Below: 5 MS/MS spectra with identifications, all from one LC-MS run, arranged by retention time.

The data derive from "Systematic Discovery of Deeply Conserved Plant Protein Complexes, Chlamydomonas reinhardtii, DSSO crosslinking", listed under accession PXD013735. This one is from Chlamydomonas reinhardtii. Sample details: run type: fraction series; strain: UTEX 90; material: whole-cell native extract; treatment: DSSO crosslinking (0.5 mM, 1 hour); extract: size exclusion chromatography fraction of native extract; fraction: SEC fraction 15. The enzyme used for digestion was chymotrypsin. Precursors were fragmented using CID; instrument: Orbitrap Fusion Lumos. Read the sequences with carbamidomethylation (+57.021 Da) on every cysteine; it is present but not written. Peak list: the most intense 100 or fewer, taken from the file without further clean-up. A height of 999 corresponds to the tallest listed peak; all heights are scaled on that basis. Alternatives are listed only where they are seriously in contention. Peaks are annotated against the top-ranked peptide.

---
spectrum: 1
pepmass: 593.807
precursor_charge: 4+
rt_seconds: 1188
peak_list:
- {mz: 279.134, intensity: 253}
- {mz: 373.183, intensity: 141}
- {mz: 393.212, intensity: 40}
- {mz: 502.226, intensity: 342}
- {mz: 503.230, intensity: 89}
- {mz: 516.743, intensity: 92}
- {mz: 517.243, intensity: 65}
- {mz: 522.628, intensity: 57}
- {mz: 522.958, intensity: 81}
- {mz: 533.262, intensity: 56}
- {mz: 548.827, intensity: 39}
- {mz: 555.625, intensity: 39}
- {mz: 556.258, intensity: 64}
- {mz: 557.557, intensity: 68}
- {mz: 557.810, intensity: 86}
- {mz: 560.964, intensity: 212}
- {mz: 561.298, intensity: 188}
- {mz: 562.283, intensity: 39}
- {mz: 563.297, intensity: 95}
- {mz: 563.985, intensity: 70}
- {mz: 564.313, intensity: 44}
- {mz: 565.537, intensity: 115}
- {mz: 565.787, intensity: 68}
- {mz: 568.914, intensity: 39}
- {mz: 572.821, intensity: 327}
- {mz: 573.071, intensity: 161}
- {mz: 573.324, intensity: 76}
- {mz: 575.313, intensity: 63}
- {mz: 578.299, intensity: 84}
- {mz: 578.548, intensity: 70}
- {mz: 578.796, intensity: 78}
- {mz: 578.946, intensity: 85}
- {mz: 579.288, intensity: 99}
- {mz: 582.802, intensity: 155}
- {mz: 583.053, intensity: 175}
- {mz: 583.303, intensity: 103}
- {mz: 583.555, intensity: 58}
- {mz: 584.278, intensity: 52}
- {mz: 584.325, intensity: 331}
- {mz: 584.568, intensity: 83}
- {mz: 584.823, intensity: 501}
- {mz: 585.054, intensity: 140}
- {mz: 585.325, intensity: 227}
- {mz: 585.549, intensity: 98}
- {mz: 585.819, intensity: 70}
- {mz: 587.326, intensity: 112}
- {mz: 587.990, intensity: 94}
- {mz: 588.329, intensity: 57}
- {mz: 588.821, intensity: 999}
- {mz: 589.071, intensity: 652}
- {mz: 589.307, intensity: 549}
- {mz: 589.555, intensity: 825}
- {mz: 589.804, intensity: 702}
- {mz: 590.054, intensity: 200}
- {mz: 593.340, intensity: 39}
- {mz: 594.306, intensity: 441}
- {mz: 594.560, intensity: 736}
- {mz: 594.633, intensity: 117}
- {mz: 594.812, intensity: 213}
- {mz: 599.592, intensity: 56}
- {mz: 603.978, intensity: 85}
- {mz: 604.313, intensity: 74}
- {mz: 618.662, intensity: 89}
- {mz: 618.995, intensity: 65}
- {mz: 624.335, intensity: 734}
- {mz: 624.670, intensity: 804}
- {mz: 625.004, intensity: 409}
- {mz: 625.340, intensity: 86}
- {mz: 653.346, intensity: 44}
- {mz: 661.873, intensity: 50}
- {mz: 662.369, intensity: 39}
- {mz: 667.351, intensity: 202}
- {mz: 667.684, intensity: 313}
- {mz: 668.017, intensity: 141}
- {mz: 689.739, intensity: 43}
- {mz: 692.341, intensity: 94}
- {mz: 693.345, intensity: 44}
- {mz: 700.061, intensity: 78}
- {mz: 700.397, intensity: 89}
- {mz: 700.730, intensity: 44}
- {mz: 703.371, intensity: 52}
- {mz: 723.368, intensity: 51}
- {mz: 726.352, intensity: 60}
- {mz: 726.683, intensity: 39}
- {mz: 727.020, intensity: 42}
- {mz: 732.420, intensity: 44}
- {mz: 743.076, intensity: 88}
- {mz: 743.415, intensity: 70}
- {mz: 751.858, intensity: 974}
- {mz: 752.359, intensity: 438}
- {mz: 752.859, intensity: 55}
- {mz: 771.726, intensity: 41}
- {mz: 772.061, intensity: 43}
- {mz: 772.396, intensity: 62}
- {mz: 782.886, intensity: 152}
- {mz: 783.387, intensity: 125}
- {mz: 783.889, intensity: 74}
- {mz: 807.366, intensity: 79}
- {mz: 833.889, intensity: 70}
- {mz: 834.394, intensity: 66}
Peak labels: 373.183 b3; 502.226 b4; 503.230 b4 iso1; 516.743 y9++; 517.243 y9++ iso1; 560.964 b14+++; 561.298 b14+++ iso1; 563.297 y5; 589.307 precursor-H2O++++; 589.555 precursor-NH3++++; 589.804 precursor-NH3++++ iso1; 590.054 precursor-NH3++++ iso2; 603.978 b15+++; 604.313 b15+++ iso1; 624.335 y16+++; 624.670 y16+++ iso1; 625.004 y16+++ iso2; 625.340 y16+++ iso3; 661.873 b11-H2O++; 662.369 b11-H2O++ iso1; 667.351 y17+++; 667.684 y17+++ iso1; 668.017 y17+++ iso2; 692.341 y6; 693.345 y6 iso1; 807.366 y7
Sequences that fit:
* RTDEIRRSKPTPQDEMRSGL, 90%
Modified residues: none | Chemical formula: C96H166N34O34S | Calculated mass: 2371.2026 Da | Cleavages seen: 6 of 19 | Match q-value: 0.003 | Observed mass: 2371.199 Da | Stretches of unproven order: R1-D3, I5-T11, P12-Q13, M16-L20

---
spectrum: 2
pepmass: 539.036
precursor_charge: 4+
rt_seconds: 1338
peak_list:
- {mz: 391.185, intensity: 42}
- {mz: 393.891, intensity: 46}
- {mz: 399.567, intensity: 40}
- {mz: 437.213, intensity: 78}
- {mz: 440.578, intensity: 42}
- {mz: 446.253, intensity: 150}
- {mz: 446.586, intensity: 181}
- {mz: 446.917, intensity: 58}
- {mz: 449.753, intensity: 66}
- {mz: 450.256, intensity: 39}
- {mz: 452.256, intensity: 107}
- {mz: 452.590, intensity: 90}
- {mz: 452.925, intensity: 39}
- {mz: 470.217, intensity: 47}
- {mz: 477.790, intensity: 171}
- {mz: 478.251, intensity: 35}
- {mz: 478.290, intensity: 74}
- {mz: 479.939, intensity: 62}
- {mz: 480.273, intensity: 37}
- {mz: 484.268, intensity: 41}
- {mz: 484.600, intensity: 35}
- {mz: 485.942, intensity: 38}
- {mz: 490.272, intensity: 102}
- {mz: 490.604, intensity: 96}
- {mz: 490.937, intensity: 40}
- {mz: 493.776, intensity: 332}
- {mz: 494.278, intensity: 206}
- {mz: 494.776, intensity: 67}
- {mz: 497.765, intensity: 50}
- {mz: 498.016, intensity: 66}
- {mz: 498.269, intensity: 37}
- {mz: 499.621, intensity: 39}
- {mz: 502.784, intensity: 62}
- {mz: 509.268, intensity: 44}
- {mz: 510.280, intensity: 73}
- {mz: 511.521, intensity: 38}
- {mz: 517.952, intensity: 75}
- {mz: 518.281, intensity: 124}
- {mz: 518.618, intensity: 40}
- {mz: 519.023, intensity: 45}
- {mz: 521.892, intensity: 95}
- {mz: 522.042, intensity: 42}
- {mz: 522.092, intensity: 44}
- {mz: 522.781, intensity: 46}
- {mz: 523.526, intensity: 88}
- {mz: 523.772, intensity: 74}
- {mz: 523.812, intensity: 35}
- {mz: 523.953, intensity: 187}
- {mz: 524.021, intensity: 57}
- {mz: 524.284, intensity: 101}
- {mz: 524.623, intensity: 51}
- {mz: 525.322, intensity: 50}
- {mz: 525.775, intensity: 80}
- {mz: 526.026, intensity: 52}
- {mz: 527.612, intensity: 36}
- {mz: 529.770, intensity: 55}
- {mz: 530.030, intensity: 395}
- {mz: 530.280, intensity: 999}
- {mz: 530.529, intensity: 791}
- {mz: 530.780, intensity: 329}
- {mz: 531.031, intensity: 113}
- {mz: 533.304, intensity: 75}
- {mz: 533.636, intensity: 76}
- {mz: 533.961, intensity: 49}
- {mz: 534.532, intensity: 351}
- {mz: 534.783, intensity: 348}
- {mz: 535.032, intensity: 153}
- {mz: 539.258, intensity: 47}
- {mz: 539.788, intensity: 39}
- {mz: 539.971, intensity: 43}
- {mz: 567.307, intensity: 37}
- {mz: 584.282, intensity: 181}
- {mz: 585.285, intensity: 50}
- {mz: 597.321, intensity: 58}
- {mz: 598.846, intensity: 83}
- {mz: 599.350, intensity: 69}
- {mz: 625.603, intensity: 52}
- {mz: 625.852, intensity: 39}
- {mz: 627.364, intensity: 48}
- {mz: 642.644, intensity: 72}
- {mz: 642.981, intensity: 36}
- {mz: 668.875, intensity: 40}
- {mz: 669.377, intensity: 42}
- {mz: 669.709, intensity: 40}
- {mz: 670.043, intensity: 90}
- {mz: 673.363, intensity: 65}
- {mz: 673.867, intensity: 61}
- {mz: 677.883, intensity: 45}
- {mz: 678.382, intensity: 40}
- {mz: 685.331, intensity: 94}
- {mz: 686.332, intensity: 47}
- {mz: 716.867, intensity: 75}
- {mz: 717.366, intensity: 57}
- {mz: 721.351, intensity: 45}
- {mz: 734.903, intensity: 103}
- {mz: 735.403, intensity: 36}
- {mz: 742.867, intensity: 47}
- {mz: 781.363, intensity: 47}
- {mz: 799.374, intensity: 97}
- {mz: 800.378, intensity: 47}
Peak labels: 391.185 y6-H2O++; 399.567 b11+++; 437.213 y3; 452.256 b13+++; 452.590 b13+++ iso1; 452.925 b13+++ iso2; 470.217 y8-H2O++; 490.272 b14+++; 490.604 b14+++ iso1; 490.937 b14+++ iso2; 523.953 b15+++; 524.284 b15+++ iso1; 524.623 b15+++ iso2; 534.532 precursor-H2O++++; 534.783 precursor-NH3++++; 535.032 precursor-NH3++++ iso1; 584.282 y4; 585.285 y4 iso1; 598.846 b11++; 599.350 b11++ iso1; 627.364 b12++; 668.875 b13-H2O++; 669.377 b13-H2O++ iso1; 677.883 b13++; 678.382 b13++ iso1; 685.331 y5; 686.332 y5 iso1; 734.903 b14++; 735.403 b14++ iso1; 781.363 y6-H2O; 799.374 y6; 800.378 y6 iso1
Sequences that fit:
* RITTRKAPSGQGTNTFDRF, 90%
Modified residues: none | Chemical formula: C92H149N31O29 | Calculated mass: 2152.1137 Da | Cleavages seen: 6 of 18 | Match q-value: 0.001 | Observed mass: 2152.115 Da | Stretches of unproven order: R1-Q11, D17-F19

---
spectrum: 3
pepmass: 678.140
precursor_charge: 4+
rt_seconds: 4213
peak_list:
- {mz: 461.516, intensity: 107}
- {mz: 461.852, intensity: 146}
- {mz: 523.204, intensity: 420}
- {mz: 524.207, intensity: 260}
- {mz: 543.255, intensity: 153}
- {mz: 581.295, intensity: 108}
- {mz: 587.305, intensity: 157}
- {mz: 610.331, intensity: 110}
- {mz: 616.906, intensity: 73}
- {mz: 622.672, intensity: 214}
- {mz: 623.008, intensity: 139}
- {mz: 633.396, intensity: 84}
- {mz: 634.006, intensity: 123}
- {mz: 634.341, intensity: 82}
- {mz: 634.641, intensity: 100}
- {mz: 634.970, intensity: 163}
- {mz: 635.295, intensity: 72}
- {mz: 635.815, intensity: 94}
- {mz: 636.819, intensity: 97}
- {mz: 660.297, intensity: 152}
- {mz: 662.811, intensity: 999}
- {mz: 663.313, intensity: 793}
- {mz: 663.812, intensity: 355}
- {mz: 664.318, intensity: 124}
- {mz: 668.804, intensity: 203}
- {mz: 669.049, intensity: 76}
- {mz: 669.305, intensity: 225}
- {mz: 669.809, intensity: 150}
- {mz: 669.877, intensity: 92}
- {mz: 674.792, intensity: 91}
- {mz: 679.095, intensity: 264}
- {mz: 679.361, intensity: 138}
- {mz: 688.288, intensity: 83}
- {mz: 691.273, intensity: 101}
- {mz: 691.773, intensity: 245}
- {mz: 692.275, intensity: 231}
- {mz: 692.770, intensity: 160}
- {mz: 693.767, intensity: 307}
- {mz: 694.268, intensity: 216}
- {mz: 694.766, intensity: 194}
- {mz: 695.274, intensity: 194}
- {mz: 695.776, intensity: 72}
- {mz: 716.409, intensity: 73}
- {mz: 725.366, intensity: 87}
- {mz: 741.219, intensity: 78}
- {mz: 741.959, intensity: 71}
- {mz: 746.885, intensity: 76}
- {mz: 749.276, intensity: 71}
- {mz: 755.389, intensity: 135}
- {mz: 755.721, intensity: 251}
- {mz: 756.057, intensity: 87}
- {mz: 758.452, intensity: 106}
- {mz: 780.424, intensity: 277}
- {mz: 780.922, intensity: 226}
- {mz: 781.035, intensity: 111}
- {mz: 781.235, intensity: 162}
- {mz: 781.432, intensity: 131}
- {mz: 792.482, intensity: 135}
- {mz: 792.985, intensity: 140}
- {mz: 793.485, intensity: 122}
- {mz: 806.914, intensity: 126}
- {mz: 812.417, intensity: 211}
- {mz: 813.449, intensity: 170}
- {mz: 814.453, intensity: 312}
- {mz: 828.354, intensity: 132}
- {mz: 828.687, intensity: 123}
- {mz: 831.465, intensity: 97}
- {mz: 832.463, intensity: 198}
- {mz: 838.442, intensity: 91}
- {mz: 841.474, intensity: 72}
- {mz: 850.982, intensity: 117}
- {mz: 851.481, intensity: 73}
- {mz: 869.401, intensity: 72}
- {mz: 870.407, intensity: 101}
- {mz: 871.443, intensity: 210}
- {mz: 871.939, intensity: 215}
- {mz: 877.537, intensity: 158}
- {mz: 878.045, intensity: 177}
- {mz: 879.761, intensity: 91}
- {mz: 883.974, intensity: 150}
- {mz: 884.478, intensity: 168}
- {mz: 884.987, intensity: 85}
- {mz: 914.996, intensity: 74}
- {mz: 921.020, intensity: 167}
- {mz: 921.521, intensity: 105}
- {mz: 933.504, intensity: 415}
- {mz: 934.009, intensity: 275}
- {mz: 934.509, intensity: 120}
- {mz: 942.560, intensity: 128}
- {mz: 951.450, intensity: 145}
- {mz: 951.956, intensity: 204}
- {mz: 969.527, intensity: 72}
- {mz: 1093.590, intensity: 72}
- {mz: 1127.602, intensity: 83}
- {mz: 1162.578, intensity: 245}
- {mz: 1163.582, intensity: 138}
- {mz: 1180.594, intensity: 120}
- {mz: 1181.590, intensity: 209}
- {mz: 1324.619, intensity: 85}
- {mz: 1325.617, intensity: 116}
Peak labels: 741.959 y15++; 758.452 y7; 792.482 y16++; 792.985 y16++ iso1; 793.485 y16++ iso2; 877.537 y18++; 878.045 y18++ iso1
Sequences that fit:
* ARELQQTEGITAAKAAKIAAQRITGL, 90%
Modified residues: none | Chemical formula: C116H205N37O37 | Calculated mass: 2708.5297 Da | Cleavages seen: 4 of 25 | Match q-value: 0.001 | Observed mass: 2708.531 Da | Stretches of unproven order: A1-E8, G9-I10, A12-A19, A20-L26

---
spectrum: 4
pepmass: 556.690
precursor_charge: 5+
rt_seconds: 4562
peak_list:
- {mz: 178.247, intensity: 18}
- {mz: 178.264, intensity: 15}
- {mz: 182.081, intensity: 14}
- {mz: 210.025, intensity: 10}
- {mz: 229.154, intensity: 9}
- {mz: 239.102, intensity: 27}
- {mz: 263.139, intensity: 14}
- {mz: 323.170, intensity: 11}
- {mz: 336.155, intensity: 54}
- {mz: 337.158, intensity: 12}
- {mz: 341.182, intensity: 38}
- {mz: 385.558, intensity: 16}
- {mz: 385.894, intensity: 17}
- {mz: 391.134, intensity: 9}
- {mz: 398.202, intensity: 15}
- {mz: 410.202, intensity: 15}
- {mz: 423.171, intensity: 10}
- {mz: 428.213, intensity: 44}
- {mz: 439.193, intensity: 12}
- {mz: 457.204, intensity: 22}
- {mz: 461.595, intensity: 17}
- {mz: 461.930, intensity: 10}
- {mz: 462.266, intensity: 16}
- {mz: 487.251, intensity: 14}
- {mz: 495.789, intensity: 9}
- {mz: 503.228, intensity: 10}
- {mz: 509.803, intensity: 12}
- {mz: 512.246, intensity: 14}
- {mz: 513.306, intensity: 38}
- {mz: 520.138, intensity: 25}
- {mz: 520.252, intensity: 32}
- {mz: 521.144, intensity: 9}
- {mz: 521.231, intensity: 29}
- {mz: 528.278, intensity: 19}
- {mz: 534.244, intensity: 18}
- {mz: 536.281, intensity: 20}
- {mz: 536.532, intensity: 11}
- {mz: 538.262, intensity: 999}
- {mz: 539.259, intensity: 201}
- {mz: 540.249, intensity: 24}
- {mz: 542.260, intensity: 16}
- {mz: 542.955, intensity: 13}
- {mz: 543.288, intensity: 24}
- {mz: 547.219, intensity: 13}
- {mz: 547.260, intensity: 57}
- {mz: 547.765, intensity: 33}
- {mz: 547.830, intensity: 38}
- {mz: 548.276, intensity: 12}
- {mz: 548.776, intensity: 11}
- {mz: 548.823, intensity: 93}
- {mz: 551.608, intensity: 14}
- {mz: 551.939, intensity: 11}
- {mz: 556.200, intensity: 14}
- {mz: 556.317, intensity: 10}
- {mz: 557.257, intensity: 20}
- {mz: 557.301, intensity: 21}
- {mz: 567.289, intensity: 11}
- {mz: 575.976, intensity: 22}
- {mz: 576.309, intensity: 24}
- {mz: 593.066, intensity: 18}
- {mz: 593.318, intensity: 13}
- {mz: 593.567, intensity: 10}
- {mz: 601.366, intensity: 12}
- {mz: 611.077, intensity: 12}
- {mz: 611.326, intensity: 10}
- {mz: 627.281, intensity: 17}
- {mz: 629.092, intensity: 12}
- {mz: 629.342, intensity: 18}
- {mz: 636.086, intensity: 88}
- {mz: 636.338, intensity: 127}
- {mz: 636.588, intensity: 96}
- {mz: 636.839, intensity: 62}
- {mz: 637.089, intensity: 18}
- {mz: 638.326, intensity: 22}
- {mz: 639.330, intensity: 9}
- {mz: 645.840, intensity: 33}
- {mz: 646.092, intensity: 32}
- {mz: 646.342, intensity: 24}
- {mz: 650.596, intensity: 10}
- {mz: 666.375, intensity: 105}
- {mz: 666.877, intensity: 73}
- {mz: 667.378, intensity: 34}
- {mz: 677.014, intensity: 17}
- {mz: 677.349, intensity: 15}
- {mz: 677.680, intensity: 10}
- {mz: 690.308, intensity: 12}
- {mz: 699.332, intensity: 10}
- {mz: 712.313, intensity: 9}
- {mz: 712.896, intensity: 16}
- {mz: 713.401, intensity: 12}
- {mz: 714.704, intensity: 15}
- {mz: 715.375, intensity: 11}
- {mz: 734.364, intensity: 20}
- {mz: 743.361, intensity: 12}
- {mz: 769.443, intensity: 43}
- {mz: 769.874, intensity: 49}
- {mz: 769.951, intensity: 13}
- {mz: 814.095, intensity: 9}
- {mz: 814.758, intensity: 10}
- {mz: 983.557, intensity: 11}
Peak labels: 182.081 y1; 239.102 y2; 385.558 b10+++; 385.894 b10+++ iso1; 461.595 b12+++; 461.930 b12+++ iso1; 462.266 b12+++ iso2; 513.306 b9++; 542.955 b14+++; 543.288 b14+++ iso1; 567.289 y5; 575.976 b15+++; 576.309 b15+++ iso1; 638.326 y6; 639.330 y6 iso1; 677.014 b18+++; 677.349 b18+++ iso1; 677.680 b18+++ iso2; 699.332 y13++; 714.704 b19+++; 814.095 b22+++
Sequences that fit:
* KNRKGLSQLEVEDEVTSDLARATGY, 90%
Modified residues: none | Chemical formula: C117H195N35O43 | Calculated mass: 2778.4148 Da | Cleavages seen: 11 of 24 | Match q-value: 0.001 | Observed mass: 2778.414 Da | Stretches of unproven order: K1-L9, V11-E12, D13-E14, T16-D18, R21-A22

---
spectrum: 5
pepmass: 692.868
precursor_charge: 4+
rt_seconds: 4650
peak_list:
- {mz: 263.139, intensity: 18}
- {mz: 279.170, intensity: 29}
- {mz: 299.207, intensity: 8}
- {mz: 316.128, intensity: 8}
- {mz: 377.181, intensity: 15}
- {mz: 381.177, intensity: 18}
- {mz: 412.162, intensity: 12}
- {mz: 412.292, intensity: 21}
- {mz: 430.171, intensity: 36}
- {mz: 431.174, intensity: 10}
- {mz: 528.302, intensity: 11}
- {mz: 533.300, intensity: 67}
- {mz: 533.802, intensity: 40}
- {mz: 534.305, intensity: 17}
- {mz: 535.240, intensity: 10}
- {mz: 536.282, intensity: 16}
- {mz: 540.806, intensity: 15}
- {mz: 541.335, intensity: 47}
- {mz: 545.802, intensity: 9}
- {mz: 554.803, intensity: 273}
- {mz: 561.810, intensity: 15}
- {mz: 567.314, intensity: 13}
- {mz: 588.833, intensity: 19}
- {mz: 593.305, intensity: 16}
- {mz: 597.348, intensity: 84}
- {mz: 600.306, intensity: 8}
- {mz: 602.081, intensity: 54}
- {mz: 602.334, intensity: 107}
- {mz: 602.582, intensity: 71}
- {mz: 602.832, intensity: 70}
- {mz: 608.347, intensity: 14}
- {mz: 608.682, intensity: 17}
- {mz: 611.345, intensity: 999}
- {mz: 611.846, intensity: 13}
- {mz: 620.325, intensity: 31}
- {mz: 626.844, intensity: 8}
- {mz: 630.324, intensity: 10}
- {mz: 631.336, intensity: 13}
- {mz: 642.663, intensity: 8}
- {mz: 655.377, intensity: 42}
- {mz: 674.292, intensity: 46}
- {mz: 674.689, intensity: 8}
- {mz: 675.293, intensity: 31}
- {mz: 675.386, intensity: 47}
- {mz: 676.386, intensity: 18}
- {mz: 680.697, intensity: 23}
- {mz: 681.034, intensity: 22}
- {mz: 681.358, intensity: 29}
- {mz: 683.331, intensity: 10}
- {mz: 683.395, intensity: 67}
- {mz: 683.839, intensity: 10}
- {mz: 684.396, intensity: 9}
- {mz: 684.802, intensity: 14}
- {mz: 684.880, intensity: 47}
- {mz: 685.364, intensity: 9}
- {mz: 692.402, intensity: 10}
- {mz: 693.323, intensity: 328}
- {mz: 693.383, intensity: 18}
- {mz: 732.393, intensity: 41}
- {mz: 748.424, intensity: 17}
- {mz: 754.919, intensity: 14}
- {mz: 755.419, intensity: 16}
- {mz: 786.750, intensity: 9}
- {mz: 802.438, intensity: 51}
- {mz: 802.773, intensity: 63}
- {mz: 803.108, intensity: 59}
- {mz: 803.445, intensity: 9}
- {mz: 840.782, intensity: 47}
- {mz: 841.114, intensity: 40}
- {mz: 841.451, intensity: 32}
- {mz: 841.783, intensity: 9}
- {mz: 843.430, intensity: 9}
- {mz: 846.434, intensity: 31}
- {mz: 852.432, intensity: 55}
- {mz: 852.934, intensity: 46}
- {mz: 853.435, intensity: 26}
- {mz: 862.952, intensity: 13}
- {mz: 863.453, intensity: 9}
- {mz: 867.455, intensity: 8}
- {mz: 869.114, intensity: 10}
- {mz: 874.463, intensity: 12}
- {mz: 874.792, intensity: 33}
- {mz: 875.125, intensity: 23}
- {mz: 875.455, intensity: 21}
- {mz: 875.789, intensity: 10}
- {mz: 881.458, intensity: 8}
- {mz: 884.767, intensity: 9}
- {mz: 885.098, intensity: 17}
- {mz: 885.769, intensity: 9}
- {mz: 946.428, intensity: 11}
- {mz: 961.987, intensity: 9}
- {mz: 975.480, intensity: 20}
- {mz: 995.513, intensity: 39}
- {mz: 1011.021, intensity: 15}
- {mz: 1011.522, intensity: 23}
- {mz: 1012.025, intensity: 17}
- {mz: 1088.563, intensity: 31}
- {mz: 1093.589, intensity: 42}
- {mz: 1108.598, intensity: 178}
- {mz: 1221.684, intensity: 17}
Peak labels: 602.081 y22++++; 602.334 y22++++ iso1; 602.582 y22++++ iso2; 602.832 y22++++ iso3; 608.347 y17+++; 608.682 y17+++ iso1; 620.325 y6; 748.424 y7; 754.919 y14++; 755.419 y14++ iso1; 802.438 y22+++; 802.773 y22+++ iso1; 803.108 y22+++ iso2; 803.445 y22+++ iso3; 840.782 y23+++; 841.114 y23+++ iso1; 841.451 y23+++ iso2; 841.783 y23+++ iso3; 843.430 b15-H2O++; 852.432 b15++; 852.934 b15++ iso1; 853.435 b15++ iso2; 874.463 y24+++; 874.792 b24+++; 875.125 b24+++ iso1; 875.455 b24+++ iso2; 875.789 b24+++ iso3; 946.428 b8; 1011.021 b18++; 1011.522 b18++ iso1; 1012.025 b18++ iso2
Sequences that fit:
* FTDPAERESVKKSIDAFVKSVTGEK, 90%
Modified residues: none | Chemical formula: C122H198N32O41 | Calculated mass: 2767.4392 Da | Cleavages seen: 9 of 24 | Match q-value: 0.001 | Observed mass: 2767.443 Da | Stretches of unproven order: P4-E8, S9-K11, K12-D15, A16-V18, S20-E24